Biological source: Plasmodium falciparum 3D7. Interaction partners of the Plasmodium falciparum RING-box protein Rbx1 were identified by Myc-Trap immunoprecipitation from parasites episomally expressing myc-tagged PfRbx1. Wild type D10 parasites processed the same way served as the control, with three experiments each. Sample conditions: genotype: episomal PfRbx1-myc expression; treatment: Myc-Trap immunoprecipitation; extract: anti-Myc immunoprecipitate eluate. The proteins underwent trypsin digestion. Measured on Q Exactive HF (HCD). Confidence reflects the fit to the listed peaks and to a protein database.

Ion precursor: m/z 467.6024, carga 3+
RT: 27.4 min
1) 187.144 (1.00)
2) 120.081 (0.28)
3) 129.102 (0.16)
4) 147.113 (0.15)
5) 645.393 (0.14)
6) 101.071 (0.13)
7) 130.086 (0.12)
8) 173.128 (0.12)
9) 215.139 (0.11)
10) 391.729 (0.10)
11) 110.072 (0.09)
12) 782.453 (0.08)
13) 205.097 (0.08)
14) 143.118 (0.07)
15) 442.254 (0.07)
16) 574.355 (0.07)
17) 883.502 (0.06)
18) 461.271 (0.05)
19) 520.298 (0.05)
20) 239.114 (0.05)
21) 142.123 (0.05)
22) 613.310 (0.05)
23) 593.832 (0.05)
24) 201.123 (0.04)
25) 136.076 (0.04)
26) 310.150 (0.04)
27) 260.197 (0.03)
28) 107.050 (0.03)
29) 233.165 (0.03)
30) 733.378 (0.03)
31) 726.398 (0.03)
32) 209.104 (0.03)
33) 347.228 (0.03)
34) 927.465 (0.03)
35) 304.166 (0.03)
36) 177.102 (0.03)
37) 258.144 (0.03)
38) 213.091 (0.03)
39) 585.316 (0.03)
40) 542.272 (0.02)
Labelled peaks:
mz,ion
147.113,y1
260.197,y2
593.832,y10++
215.139,b2
129.102,y1-H2O
130.086,y1-NH3
585.316,y10-NH3++
187.144,a2
ID: TLIDLN[Deamidated]IVEEIK
Match confidence: about even
Measured neutral mass: 1399.785 Da